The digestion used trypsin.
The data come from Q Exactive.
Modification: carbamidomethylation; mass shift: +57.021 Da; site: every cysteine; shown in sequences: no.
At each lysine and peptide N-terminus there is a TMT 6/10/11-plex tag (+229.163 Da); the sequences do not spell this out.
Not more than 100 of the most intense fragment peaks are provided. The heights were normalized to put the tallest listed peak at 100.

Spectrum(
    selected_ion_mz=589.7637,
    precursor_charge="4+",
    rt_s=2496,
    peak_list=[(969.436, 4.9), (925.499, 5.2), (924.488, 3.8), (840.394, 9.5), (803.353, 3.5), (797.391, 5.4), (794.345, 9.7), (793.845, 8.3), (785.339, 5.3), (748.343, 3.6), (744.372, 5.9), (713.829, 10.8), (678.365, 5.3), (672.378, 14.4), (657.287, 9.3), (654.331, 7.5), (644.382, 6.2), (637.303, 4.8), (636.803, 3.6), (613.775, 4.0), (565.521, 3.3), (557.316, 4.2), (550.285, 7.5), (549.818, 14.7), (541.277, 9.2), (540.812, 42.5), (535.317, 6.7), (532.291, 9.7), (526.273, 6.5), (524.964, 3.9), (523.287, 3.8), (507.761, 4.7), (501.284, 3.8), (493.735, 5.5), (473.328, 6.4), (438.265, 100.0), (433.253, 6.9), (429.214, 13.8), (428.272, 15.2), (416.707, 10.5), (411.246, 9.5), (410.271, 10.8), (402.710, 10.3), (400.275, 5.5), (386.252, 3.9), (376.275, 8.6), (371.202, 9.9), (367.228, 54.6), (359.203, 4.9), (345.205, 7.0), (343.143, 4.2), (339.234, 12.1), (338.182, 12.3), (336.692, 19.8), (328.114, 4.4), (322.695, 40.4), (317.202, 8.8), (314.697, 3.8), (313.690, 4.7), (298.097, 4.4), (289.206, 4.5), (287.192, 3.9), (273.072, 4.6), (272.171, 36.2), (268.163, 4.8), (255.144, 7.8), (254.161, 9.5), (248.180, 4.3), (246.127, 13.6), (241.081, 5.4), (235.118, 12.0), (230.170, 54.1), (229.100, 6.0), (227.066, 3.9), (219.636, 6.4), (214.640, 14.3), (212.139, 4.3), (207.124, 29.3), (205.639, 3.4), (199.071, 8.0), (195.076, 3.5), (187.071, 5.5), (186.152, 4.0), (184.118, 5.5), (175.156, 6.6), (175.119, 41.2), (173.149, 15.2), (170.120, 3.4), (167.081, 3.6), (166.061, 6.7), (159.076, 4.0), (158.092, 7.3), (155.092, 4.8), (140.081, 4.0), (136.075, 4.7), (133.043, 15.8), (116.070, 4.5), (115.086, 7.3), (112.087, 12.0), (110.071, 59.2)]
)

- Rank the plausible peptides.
  HAPHCLS[Phospho]EEEGEQDRPR - 99%

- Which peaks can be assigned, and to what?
  imm. H at 110.071, imm. R-NH3 at 112.087, imm. C(cam) at 133.043, y1-NH3 at 158.092, int. EG-CO at 159.076, y1 at 175.119, b1++ at 184.118, int. EG at 187.071, int. PH-CO at 207.124, y3++ at 214.640, b2++ at 219.636, cleaved tag at 230.170, int. PH at 235.118, y2-H2O at 254.161, y2-NH3 at 255.144, b3++ at 268.163, y2 at 272.171, int. HC at 298.097, b4++ at 336.692, a1 at 339.234, b1 at 367.228, a2 at 410.271, y3-NH3 at 411.246, b5++ at 416.707, y3 at 428.272, y7++ at 429.214, b2 at 438.265, y8++ at 493.735, b7-H3PO4++ at 507.761, y4-NH3 at 526.273, b3 at 535.317, y10-H2O++ at 613.775, b9-H3PO4++ at 636.803, b9-H3PO4++ isotope at 637.303, a4 at 644.382, y5-NH3 at 654.331, y11-H3PO4++ at 657.287, b4 at 672.378, y12-H3PO4++ at 713.829, y13-H3PO4++ at 793.845, y13-H3PO4++ isotope at 794.345, y7-NH3 at 840.394, y8-NH3 at 969.436

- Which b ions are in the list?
  b1, b2, b3, b4 and b5.

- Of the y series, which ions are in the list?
  y1, y2, y3, y7 and y8.

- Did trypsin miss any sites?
  Missed sites: 0.

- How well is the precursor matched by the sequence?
  -0.4 ppm, based on a calculated m/z of 589.7639.